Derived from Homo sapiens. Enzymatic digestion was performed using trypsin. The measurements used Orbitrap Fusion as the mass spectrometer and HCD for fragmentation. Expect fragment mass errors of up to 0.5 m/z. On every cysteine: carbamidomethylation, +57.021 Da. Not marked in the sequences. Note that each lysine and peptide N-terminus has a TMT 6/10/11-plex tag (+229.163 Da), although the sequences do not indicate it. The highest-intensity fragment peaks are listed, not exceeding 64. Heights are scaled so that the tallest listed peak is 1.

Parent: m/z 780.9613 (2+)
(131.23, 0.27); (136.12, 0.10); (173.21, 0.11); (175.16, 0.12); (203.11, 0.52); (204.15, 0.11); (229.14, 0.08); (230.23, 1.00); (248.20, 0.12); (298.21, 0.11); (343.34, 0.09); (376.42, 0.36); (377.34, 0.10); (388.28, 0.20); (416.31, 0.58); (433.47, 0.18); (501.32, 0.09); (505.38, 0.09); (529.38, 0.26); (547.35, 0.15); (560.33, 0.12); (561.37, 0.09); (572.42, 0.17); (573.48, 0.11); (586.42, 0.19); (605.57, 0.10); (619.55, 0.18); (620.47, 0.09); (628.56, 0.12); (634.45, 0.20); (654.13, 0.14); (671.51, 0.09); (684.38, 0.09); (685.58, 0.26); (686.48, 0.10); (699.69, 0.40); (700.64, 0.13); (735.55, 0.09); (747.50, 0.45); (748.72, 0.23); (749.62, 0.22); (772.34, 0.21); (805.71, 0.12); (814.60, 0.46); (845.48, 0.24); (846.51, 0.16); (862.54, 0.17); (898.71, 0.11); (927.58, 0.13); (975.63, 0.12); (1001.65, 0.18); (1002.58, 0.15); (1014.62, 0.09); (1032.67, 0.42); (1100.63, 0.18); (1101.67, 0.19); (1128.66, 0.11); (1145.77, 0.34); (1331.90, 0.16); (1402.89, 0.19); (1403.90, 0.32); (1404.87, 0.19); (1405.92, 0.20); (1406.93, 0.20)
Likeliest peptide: WIGLDLSNGK (secure)
Modifications: only the fixed ones
Elemental formula: C66[13C]8H119N15[15N]2O19
Calculated monoisotopic mass: 1559.9077 Da
Mass error: +0.2 ppm
Explained intensity: 44%
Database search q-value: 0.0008
Protein's organism: Homo sapiens
Measured neutral mass: 1559.908 Da
Stretches of unproven order: none
Peak labels: {"376.42": "y1", "377.34": "y1 13C", "388.28": "a1", "416.31": "b1", "433.47": "y2", "501.32": "a2", "529.38": "b2", "547.35": "y3", "586.42": "b3", "634.45": "y4", "671.51": "a4", "699.69": "b4", "700.64": "b4 13C", "747.50": "y5", "814.60": "b5", "845.48": "y6-NH3", "846.51": "y6-NH3 13C", "862.54": "y6", "927.58": "b6", "975.63": "y7", "1014.62": "b7", "1032.67": "y8", "1128.66": "b8", "1145.77": "y9"}